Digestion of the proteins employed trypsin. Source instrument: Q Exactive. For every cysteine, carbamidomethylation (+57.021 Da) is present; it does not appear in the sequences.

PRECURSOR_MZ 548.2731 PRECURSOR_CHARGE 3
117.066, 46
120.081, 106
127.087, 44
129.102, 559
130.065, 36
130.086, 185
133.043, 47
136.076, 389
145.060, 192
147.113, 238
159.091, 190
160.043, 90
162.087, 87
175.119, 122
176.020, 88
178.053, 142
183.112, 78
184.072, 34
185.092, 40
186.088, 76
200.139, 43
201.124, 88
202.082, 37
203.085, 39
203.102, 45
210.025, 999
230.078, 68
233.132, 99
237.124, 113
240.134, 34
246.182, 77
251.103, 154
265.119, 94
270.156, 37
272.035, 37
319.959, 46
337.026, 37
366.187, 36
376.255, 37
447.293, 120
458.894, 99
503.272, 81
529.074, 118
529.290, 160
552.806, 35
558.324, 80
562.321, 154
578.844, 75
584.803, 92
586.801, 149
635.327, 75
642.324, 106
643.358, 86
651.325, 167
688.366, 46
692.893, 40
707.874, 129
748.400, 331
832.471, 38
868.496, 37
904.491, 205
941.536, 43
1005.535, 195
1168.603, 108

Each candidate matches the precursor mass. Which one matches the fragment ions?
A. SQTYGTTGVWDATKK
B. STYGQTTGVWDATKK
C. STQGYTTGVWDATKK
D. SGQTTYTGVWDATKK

Option D: SGQTTYTGVWDATKK.

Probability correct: 0.99
Fragment assignments: [(147.113, "y1"), (376.255, "y3"), (447.293, "y4"), (562.321, "y5"), (748.400, "y6"), (904.491, "y8"), (1005.535, "y9"), (503.272, "y9(2+)"), (1168.603, "y10"), (584.803, "y10(2+)"), (635.327, "y11(2+)"), (145.060, "b2"), (129.102, "y1-H2O"), (130.086, "y1-NH3"), (366.187, "y6-NH3(2+)"), (117.066, "a2"), (136.076, "imm(Y)"), (159.091, "imm(W)")]